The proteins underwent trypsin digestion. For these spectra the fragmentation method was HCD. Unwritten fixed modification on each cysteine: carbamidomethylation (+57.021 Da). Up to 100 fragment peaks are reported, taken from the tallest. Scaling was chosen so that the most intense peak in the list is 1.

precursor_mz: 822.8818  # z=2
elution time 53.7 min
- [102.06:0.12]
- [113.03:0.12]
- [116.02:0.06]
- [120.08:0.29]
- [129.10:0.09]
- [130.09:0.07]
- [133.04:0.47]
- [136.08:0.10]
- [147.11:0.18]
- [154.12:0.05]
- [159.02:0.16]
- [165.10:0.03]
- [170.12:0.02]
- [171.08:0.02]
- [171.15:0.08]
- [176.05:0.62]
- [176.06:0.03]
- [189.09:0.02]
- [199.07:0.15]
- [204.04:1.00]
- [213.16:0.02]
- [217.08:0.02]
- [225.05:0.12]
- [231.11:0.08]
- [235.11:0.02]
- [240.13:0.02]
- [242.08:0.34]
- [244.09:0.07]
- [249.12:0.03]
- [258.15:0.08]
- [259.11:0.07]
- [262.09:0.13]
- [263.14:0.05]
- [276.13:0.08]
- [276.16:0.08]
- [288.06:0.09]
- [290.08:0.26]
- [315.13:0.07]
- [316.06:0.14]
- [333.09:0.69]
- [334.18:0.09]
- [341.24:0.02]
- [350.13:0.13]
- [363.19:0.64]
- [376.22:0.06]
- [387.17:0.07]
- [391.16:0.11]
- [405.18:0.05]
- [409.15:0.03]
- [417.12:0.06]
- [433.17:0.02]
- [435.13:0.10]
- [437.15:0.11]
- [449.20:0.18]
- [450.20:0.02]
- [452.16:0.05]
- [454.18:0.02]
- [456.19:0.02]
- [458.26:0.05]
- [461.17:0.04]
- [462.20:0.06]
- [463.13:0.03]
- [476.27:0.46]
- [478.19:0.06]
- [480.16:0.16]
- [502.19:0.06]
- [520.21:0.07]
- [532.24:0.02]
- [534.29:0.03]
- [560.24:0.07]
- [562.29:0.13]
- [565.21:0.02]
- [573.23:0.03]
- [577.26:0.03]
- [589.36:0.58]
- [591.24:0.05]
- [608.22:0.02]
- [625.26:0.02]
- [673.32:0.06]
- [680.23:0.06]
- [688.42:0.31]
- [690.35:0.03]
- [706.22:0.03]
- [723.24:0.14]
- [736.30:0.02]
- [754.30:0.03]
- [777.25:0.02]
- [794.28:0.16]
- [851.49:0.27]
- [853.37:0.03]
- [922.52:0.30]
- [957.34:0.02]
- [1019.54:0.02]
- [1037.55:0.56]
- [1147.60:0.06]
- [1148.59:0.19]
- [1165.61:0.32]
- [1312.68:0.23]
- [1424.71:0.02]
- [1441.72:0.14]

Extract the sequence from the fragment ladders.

Neutral mass 1643.749 Da (precursor m/z 822.8818, 2+).

y series, C-terminal residue first, counted from water plus a proton (19.018):
y1 147.11: +128.09 = K
y2 276.16: +129.05 = E
y3 363.19: +87.03 = S
y4 476.27: +113.08 = L/I
y5 589.36: +113.09 = L/I
y6 688.42: +99.06 = V
y7 851.49: +163.07 = Y
y8 922.52: +71.03 = A
y9 1037.55: +115.03 = D
y10 1165.61: +128.06 = Q
y11 1312.68: +147.07 = F
y12 1441.72: +129.04 = E
Delta mass, final y ion to intact peptide (MH+): 203.04 = C(+57.02) with the terminal +43.01

Reading from the N-terminal end, the b series starts at a proton (1.007):
b1 204.04: +203.03 = C(+57.02) with the terminal +43.01
b2 333.09: +129.05 = E
b3 480.16: +147.07 = F
b4 608.22: +128.06 = Q
b5 723.24: +115.02 = D
b6 794.28: +71.04 = A
b7 957.34: +163.06 = Y

The matched peptide reads (+43.01)-CEFQDAYVLLSEK and has a calculated mass of 1643.750 Da. The mass differences alone cannot distinguish L from I.

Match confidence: very likely, 90%
Matched peaks: 102.06 [E immonium]; 120.08 [F immonium]; 129.10 [y1-H2O]; 130.09 [y1-NH3]; 133.04 [C(cam) immonium]; 136.08 [Y immonium]; 147.11 [y1]; 176.05 [a1]; 189.09 [int(SE-CO)]; 199.07 [int(SE-H2O)]; 204.04 [b1]; 213.16 [int(VL)]; 217.08 [int(SE)]; 235.11 [int(AY)]; 244.09 [int(QD)]; 258.15 [y2-H2O]; 263.14 [int(YV)]; 276.13 [int(FQ)]; 276.16 [y2]; 315.13 [int(QDA)]; 333.09 [b2]; 334.18 [int(AYV)]; 350.13 [int(DAY)]; 363.19 [y3]; 376.22 [int(YVL)]; 387.17 [int(EFQ-H2O)]; 391.16 [int(FQD)]; 405.18 [int(EFQ)]; 449.20 [int(DAYV)]; 452.16 [a3]; 458.26 [y4-H2O]; 462.20 [int(FQDA)]; 476.27 [y4]; 478.19 [int(QDAY)]; 480.16 [b3]; 520.21 [int(EFQD)]; 589.36 [y5]; 608.22 [b4]; 688.42 [y6]; 706.22 [b5-NH3]; 723.24 [b5]; 777.25 [b6-NH3]; 794.28 [b6]; 851.49 [y7]; 922.52 [y8]; 957.34 [b7]; 1019.54 [y9-H2O]; 1037.55 [y9]; 1147.60 [y10-H2O]; 1148.59 [y10-NH3]; 1165.61 [y10]; 1312.68 [y11]; 1424.71 [y12-NH3]; 1441.72 [y12]